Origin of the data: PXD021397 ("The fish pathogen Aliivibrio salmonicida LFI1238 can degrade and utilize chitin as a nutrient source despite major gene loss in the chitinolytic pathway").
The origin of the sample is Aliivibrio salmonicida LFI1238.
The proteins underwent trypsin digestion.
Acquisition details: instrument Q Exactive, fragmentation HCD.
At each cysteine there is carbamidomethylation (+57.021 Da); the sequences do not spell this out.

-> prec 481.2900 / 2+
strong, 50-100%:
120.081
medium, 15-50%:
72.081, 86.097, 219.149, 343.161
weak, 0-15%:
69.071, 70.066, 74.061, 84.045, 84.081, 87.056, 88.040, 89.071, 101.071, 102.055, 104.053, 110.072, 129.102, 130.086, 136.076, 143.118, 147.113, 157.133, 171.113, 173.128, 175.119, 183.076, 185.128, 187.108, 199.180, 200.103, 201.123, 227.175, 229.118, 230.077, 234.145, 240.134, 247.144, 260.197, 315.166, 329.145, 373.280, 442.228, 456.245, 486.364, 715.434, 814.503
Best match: FVNDLIIK (0.99)
Modifications: none | Elemental formula: C46H76N10O12 | Theoretical neutral mass: 960.5644 Da | Error: +1.1 ppm | Cleavages seen: 6 of 7 | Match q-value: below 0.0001 | Organism: Aliivibrio salmonicida | Neutral mass: 960.565 Da | Order taken from the database: N3-D4
What each peak is: 120.081 immonium F; 219.149 a_2; 86.097 immonium L/I; 72.081 immonium V; 343.161 internal NDL; 129.102 y_1-H2O; 147.113 y_1; 84.081 immonium K-NH3; 260.197 y_2; 715.434 y_6; 247.144 b_2; 456.245 internal NDLI; 130.086 y_1-NH3; 230.077 internal ND; 199.180 internal LI-CO; 88.040 immonium D; 373.280 y_3; 87.056 immonium N; 486.364 y_4; 227.175 internal LI; 329.145 internal VND; 201.123 internal DL-CO; 229.118 internal DL; 814.503 y_7; 442.228 internal VNDL